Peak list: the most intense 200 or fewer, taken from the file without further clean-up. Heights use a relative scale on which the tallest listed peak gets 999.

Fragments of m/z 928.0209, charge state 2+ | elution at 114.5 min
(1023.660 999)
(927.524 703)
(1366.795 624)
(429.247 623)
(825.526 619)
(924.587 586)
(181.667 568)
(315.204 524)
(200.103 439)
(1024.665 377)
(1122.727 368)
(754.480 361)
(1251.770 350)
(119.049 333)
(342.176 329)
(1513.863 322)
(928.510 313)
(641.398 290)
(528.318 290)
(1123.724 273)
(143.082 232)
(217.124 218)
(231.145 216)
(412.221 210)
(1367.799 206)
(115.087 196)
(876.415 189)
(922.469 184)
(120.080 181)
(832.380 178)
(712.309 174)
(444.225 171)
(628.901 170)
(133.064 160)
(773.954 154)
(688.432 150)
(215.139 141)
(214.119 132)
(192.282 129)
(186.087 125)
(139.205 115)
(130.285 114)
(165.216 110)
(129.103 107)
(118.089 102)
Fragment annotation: 115.087 a2, 120.080 Imm-F, 129.103 y1-H2O, 143.082 b2, 200.103 AQ internal, 214.119 b3, 315.204 y3, 342.176 b4, 412.221 y4-NH3, 429.247 y4, 528.318 y5, 641.398 y6, 754.480 y7, 825.526 y8, 832.380 b8, 924.587 y9, 1023.660 y10, 1024.665 y10 isotope, 1122.727 y11, 1123.724 y11 isotope, 1251.770 y12, 1366.795 y13, 1367.799 y13 isotope, 1513.863 y14
Interpretation: AAAQFDEVVVAILVNPAK (prob. 0.99)
Mods: none | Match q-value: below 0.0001 | From protein: Phosphopantetheine adenylyltransferase (coaD, P9WPA5) | Location: 24-41

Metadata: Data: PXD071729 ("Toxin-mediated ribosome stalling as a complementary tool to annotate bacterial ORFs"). Taxon: Mycobacterium tuberculosis H37Rv. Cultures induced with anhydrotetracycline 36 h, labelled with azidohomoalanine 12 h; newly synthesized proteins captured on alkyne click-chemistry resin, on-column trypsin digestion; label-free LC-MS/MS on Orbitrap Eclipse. Enzymatic digestion was performed using trypsin. Spectra were acquired on Orbitrap Eclipse.